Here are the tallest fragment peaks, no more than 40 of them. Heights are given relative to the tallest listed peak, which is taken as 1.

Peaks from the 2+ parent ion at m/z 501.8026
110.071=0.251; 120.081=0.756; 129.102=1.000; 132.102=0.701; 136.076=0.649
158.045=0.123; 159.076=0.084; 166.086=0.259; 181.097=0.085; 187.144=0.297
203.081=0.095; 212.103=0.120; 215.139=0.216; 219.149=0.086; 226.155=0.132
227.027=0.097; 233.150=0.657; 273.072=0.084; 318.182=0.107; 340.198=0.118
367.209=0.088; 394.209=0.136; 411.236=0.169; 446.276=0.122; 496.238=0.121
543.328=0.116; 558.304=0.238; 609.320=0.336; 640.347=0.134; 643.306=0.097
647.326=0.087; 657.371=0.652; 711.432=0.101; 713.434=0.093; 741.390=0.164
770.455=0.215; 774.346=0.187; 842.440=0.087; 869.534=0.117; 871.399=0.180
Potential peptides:
#1 NPKAFVLTL (99%)
Molecular formula: C48H79N11O12; Monoisotopic mass: 1001.5910 Da; Precursor mass error: -0.3 ppm; Cleavages seen: 7 of 8; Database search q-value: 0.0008; Source protein: Growth factor receptor-bound protein 10 (GRB10, Q13322); Location: 525-533
Peak identities:
mz,ion
120.08,immonium F
132.10,y1
212.10,b2
215.14,y2-H2O
226.16,internal-PK
233.15,y2
318.18,internal-AFV
340.20,b3
394.21,b4-NH3
411.24,b4
446.28,internal-KAFV
543.33,internal-PKAFV
558.30,b5
640.35,b6-NH3
657.37,b6
770.46,b7

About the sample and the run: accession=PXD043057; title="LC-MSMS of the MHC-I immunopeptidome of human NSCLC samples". Source species: Homo sapiens. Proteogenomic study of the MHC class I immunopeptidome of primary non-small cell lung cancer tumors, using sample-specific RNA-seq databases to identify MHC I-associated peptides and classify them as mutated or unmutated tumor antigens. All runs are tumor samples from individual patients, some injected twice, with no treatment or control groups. The sample: material: lung tumor tissue; clinical group: non-small cell lung carcinoma; extract: MHC class I immunoprecipitation (W6/32), eluted peptides. Data were acquired on peptides that had not been treated with a protease. Spectrometer: orbitrap.